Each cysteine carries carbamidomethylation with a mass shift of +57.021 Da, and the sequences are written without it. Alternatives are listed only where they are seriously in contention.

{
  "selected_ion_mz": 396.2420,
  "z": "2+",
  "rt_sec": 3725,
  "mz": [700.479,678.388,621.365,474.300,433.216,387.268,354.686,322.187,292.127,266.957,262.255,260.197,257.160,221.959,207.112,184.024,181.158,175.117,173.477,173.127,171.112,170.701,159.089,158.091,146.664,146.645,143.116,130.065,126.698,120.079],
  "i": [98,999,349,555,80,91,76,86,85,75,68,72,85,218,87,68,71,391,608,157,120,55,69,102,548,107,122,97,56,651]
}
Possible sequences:
1) LGFSLVR	very high
Modifications: none
Formula: C37H62N10O9
Monoisotopic mass: 790.4701 Da
Error: -0.9 ppm
Matched intensity: 57%
Bonds covered: 5 of 6
Measured neutral mass: 790.469 Da
Order not shown by the fragments: L5-V6
Labelled peaks:
y1: 175.117
y3: 387.268
y4: 474.300
y5: 621.365
y6: 678.388
b2: 171.112
y1-NH3: 158.091
y2-NH3: 257.160
a2: 143.116
int. GFS: 292.127
Imm-F: 120.079

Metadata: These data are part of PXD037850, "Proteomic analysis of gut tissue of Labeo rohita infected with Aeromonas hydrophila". Taxon: Labeo rohita. Sample conditions: material: intestine tissue; treatment: vehicle (PBS injection); time: 48 hours post infection. Peptides were produced with trypsin as the protease. Fragmentation by HCD; spectra measured on Orbitrap Fusion.